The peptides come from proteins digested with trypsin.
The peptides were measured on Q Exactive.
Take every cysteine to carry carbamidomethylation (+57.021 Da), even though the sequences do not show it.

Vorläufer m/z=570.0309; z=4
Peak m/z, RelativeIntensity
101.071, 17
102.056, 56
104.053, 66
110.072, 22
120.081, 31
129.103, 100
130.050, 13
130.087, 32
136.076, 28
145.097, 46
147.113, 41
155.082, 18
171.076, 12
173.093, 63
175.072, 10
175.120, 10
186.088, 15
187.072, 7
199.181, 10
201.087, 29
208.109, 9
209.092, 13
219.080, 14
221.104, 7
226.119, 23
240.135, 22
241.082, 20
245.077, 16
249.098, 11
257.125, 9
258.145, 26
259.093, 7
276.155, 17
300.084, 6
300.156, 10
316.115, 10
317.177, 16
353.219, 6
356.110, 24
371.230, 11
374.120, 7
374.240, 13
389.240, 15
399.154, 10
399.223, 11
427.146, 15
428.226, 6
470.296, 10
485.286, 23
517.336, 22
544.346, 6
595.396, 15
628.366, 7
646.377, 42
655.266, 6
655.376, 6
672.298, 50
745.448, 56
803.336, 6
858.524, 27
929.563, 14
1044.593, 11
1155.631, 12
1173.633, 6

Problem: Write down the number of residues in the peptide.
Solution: 20 residues in total.

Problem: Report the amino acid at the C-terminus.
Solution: Lysine, i.e. K.

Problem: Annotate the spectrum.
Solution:
147.11  y1
276.16  y2
389.24  y3
517.34  y4
646.38  y5
745.45  y6
858.52  y7
929.56  y8
1044.59  y9
1173.63  y10
428.23  b4
672.30  b6
803.34  b7
129.10  y1-18
130.09  y1-17
258.15  y2-18
371.23  y3-18
628.37  y5-18
1155.63  y10-18
226.12  b2-17
655.27  b6-17
300.16  int DAL
316.12  int AED
356.11  int EED-18
374.12  int EED
399.22  int DALV
470.30  int LVEK
102.06  imm E
104.05  imm M

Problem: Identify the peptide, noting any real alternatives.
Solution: NKNAEDMTAEEDALVEKLEK (prob. 99%)

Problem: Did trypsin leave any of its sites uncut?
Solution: The chain stayed uncut after K2 and K17, which makes 2.

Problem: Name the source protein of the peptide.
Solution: Tetratricopeptide repeat-like domain-containing protein (HMPREF9195_00139, A0AA87NU22, Treponema medium), residues 70 to 89.

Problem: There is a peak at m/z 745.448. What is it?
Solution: Peak at m/z 745.448, assigned y6: the last 6 residues (VEKLEK), charge 1+.